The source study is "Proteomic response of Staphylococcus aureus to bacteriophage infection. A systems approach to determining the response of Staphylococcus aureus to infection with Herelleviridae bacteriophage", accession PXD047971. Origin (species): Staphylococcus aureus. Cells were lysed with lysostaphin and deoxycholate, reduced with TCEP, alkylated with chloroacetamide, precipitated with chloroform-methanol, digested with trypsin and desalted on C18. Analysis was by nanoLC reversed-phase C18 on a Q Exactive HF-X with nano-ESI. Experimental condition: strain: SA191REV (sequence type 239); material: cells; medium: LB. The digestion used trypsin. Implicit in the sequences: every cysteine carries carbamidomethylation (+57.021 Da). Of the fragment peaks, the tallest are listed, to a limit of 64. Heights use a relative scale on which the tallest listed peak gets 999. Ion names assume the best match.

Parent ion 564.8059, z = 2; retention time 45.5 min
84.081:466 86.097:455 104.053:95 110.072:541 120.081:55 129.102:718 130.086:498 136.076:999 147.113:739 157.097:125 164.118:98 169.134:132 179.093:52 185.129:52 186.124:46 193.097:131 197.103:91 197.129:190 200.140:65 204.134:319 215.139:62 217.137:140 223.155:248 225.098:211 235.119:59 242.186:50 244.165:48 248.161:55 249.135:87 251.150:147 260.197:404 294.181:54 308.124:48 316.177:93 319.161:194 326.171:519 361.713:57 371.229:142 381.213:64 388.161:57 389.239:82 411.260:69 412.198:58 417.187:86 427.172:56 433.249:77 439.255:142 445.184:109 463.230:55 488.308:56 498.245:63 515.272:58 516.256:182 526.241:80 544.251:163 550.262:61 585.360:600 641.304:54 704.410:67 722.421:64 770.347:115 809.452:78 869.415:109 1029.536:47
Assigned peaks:
- 147.113: y1+
- 260.197: y2+
- 389.239: y3+
- 488.308: y4+
- 585.360: y5+
- 722.421: y6+
- 361.713: y6++
- 809.452: y7+
- 1029.536: y9+
- 515.272: y9++
- 157.097: b2+
- 544.251: b5+
- 641.304: b6+
- 869.415: b8+
- 130.086: y1-NH3+
- 242.186: y2-H2O+
- 371.229: y3-H2O+
- 704.410: y6-H2O+
- 526.241: b5-H2O+
- 129.102: a2+
- 516.256: a5+
- 169.134: internal PV-CO
- 197.103: internal SH-CO
- 197.129: internal PV
- 225.098: internal SH
- 235.119: internal HP
- 308.124: internal GYS
- 326.171: internal PVE
- 388.161: internal YSH
- 439.255: internal PVEI
- 445.184: internal GYSH
- 463.230: internal HPVE
- 84.081: immonium K-NH3
- 86.097: immonium L/I
- 110.072: immonium H
- 136.076: immonium Y
Interpretation: VGYSHPVEIK (prob. 99%)
Formula: C52H81N13O15
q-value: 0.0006
Protein match: Large ribosomal subunit protein uL6 (rplF, Q99S36)
Protein positions: 107-116
Specificity: one end was not made by the enzyme